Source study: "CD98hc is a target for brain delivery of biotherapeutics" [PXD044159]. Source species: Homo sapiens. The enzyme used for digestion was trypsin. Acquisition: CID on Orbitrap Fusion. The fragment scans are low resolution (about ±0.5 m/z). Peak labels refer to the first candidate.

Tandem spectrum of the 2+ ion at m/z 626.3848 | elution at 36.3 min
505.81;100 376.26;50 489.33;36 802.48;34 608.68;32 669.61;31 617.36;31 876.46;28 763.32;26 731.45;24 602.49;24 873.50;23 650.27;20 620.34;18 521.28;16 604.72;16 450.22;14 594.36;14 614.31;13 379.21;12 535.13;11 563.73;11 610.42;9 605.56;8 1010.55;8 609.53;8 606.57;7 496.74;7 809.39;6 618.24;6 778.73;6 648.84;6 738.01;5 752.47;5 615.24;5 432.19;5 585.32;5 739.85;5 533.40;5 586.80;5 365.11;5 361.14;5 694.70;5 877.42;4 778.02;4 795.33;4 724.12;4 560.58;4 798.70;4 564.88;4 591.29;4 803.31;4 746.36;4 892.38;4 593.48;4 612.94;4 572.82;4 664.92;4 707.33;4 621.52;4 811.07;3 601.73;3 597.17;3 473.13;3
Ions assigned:
mz,ion
361.14,b3-H2O
376.26,y1
379.21,b3
432.19,b4-H2O
450.22,b4
489.33,y2
505.81,y7²⁺
521.28,b5
602.49,y3
617.36,parent-H2O²⁺
650.27,b6
731.45,y4
746.36,b7-NH3
763.32,b7
802.48,y5
803.31,y5 M+1
873.50,y6
876.46,b8
877.42,b8 M+1
1010.55,y7
Ranked matches:
- LQHAAELIK(+229.16) | firm
Modified residues: a TMT 6/10/11-plex tag on K9
Elemental formula: C54[13C]4H99N14[15N]O15
Error: +0.1 ppm
Share of listed intensity explained: 59%
Backbone bonds with an ion: 7 of 8
From protein: Programmed cell death 6-interacting protein (PDCD6IP, Q8WUM4)
Protein positions: 277-285
Organism: Homo sapiens
Precursor neutral mass: 1250.755 Da